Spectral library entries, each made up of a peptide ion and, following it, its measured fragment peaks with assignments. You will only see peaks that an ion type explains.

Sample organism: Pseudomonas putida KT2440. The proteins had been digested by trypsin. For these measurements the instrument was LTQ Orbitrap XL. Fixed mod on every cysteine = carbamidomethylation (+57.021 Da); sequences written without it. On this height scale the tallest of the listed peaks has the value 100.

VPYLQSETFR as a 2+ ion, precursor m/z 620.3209
86.097 100 L/I immonium
120.081 50 F immonium
136.076 96 Y immonium
169.133 26 a2
175.119 31 y1
197.128 34 b2
233.129 20 internal-PY-28
261.122 32 internal-PY
570.788 77 y9^2
639.313 15 y5
767.363 34 y6
880.446 47 y7
1043.511 35 y8
Posterior probability: 0.99

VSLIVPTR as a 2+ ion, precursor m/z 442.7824
70.066 17 P immonium
72.081 86 V immonium
86.097 100 L/I immonium
159.112 11 a2
175.118 6 y1
187.108 17 b2
199.180 12 internal-LI-28
227.176 3 internal-LI
282.181 20 b3-18
373.219 26 y3
472.287 36 y4
585.370 33 y5
785.492 15 y7
Posterior probability: 0.99

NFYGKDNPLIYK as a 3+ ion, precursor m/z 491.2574
120.081 100 F immonium
129.102 96 y1-18
130.086 32 y1-17
136.075 97 Y immonium
147.113 54 y1
186.123 9 internal-GK
234.124 92 a2
262.118 12 b2
310.175 62 y2
317.201 15 y5^2
423.260 31 y3
524.294 39 y9^2
536.344 8 y4
605.823 26 y10^2
633.398 17 y5
862.472 14 y7
Posterior probability: 0.99